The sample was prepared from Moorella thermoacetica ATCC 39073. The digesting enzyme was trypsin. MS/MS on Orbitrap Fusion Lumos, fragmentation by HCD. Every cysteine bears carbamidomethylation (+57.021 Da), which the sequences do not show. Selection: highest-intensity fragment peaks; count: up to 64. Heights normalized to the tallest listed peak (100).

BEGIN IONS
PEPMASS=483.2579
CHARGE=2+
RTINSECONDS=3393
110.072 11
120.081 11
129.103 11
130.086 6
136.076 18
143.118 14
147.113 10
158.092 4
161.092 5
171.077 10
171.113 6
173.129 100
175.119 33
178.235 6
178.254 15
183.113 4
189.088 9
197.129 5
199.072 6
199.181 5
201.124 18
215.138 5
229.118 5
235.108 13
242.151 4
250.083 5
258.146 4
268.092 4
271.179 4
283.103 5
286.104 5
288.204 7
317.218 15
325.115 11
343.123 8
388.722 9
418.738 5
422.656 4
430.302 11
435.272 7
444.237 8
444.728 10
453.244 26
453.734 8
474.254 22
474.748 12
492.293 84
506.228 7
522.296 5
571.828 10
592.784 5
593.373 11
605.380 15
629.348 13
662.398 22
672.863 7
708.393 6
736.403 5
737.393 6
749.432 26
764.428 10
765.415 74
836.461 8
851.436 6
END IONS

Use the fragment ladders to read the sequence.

For the precursor at m/z 483.2579 in charge state 2+, the neutral mass is 964.501 Da.

y ions: C-terminus first, starting mass water plus a proton (19.018):
y1 175.119: +156.101 = R
y2 288.204: +113.085 = L/I
y3 435.272: +147.068 = F
y4 492.293: +57.021 = G
y5 605.380: +113.087 = L/I
y6 662.398: +57.018 = G
y7 749.432: +87.034 = S
y8 836.461: +87.029 = S
Intact peptide (MH+) less the final y ion: 129.05 = E

Record: peptide ESSGLGFLR, matched; mass 964.498 Da, calculated. The mass differences alone cannot distinguish L from I.

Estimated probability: 0.99
Marked peaks: 175.119 [y1]; 288.204 [y2]; 435.272 [y3]; 492.293 [y4]; 605.380 [y5]; 662.398 [y6]; 749.432 [y7]; 836.461 [y8]; 418.738 [y8++]; 158.092 [y1-NH3]; 271.179 [y2-NH3]; 199.072 [b2-H2O]; 286.104 [b3-H2O]; 343.123 [b4-H2O]; 189.088 [a2]; 474.254 [parent-H2O++]; 474.748 [parent-NH3++]; 258.146 [internal SGL]; 120.081 [immonium F]